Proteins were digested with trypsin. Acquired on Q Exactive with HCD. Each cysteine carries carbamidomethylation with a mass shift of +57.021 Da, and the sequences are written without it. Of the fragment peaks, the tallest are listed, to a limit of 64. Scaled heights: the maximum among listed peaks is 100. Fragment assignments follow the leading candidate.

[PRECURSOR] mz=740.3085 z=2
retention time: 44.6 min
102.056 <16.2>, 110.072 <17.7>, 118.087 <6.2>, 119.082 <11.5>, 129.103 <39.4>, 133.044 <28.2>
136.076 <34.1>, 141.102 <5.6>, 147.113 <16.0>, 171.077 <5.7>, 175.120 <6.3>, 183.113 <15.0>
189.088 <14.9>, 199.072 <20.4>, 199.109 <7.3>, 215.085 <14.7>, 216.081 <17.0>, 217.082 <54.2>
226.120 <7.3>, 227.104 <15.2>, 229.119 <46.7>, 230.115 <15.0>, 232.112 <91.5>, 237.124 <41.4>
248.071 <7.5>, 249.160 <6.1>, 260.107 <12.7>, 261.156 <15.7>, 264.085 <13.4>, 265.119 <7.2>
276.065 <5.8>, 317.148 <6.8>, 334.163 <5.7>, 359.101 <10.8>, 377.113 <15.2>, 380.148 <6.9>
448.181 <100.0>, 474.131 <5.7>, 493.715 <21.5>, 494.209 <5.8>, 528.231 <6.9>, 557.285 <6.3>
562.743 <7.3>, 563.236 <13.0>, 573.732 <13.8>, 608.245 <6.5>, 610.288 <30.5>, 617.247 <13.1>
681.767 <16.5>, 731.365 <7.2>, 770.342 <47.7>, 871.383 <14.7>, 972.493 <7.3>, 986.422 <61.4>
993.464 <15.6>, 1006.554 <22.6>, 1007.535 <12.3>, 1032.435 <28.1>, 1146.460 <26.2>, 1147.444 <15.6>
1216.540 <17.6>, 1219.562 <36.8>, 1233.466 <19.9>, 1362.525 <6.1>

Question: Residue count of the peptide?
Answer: Number of residues: 12.

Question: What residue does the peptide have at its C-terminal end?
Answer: V (valine).

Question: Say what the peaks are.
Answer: imm. E at 102.056 | y1 at 118.087 | a1 at 133.044 | y2-H2O at 229.119 | a2 at 264.085 | y3 at 334.163 | TDC-H2O internal at 359.101 | TDC internal at 377.113 | b3 at 448.181 | b8²⁺ at 493.715 | b9²⁺ at 573.732 | b10-H2O²⁺ at 608.245 | b10²⁺ at 617.247 | b11²⁺ at 681.767 | b6 at 770.342 | b7 at 871.383 | b8 at 986.422 | y9 at 1032.435 | b9 at 1146.460 | b11 at 1362.525

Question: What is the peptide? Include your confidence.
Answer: CMRPPQTDCSEV
Confidence: 0.99

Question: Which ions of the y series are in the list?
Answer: y1, y3 and y9.